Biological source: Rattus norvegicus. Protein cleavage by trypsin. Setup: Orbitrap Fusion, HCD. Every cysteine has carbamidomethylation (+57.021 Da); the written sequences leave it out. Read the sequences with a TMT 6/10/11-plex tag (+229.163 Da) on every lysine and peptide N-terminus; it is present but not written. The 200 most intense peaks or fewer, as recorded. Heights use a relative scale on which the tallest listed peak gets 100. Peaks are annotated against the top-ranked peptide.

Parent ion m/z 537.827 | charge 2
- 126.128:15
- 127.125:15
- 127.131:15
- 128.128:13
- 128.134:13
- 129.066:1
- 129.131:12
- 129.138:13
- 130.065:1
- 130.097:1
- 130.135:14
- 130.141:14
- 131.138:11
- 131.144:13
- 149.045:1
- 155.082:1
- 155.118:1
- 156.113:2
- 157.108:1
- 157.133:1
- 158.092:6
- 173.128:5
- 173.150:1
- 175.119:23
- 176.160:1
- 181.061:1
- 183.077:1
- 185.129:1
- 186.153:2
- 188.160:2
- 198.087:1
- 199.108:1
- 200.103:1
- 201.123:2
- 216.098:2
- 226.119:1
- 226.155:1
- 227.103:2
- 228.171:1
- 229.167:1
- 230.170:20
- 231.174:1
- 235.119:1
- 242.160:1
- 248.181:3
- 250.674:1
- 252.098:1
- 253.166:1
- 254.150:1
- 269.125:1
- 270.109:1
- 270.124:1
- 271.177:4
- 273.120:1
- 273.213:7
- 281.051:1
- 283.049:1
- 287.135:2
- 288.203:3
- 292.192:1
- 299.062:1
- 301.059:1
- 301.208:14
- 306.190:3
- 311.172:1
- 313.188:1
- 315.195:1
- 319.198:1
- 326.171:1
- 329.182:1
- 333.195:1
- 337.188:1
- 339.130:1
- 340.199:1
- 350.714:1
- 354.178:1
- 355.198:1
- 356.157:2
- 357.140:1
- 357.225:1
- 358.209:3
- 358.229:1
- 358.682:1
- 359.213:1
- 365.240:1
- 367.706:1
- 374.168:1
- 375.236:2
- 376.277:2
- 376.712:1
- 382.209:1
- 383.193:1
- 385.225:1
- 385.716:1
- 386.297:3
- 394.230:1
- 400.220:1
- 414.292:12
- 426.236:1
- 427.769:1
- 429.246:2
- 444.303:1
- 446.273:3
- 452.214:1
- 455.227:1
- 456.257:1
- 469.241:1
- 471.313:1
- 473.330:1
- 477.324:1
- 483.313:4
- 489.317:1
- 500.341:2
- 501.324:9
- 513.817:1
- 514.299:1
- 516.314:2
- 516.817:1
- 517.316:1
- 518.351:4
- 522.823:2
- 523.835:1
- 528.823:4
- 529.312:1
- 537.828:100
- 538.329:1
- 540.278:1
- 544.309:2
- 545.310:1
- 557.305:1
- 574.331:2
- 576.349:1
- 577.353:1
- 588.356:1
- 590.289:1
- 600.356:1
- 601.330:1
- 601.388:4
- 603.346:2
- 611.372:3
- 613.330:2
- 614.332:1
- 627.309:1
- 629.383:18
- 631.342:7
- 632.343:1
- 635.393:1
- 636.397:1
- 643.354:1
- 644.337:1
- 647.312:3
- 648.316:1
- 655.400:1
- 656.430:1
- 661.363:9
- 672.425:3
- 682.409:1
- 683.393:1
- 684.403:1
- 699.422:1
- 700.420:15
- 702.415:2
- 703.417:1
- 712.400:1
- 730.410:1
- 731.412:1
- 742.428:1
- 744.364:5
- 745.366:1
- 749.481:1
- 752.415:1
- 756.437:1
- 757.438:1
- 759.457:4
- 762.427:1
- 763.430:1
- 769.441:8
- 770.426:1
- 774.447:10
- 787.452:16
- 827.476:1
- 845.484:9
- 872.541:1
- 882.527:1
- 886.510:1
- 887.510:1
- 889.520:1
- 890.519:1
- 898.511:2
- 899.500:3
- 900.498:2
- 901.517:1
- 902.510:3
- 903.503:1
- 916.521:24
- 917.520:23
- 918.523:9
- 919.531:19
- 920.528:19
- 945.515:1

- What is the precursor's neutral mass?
  M = (m/z − 1.00728) × 2 = 1073.639 Da.

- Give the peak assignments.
  126.13 -> reporter, 127.13 -> reporter, 127.13 -> reporter, 128.13 -> reporter, 128.13 -> reporter, 129.13 -> reporter, 129.14 -> reporter, 130.14 -> reporter, 130.14 -> reporter, 131.14 -> reporter, 131.14 -> reporter, 157.11 -> y1-H2O, 158.09 -> y1-NH3, 173.13 -> internal IS-CO, 175.12 -> y1, 198.09 -> internal SQ-H2O, 200.10 -> internal QA, 201.12 -> internal IS, 216.10 -> internal SQ, 230.17 -> intact tag, 231.17 -> intact tag isotope, 269.13 -> internal SQA-H2O, 271.18 -> y2-NH3, 273.21 -> a1, 287.14 -> internal SQA, 288.20 -> y2, 301.21 -> b1, 311.17 -> internal ISQ-H2O, 329.18 -> internal ISQ, 357.23 -> y3-H2O, 358.21 -> y3-NH3, 359.21 -> y3-NH3 isotope, 374.17 -> internal SQAS, 375.24 -> y3, 386.30 -> a2, 400.22 -> internal ISQA, 414.29 -> b2, 429.25 -> y4-NH3, 446.27 -> y4, 473.33 -> a3, 483.31 -> b3-H2O, 501.32 -> b3, 528.82 -> precursor-H2O²⁺, 529.31 -> precursor-NH3²⁺, 537.83 -> precursor²⁺, 538.33 -> precursor²⁺ isotope, 557.31 -> y5-NH3, 574.33 -> y5, 601.39 -> a4, 611.37 -> b4-H2O, 629.38 -> b4, 643.35 -> y6-H2O, 644.34 -> y6-NH3, 661.36 -> y6, 672.43 -> a5, 682.41 -> b5-H2O, 683.39 -> b5-NH3, 684.40 -> b5-NH3 isotope, 700.42 -> b5, 756.44 -> y7-H2O, 757.44 -> y7-H2O isotope, 759.46 -> a6, 769.44 -> b6-H2O, 770.43 -> b6-NH3, 774.45 -> y7, 787.45 -> b6, 882.53 -> b7-H2O

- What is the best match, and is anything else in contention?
  1) AISQASIR (very strong, 99%)

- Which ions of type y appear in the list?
  y1, y2, y3, y4, y5, y6 and y7.

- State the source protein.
  CST complex subunit CTC1 (Ctc1, A0A8I6AE77), residues 1068 to 1075.

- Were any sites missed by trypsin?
  Missed cleavages: none.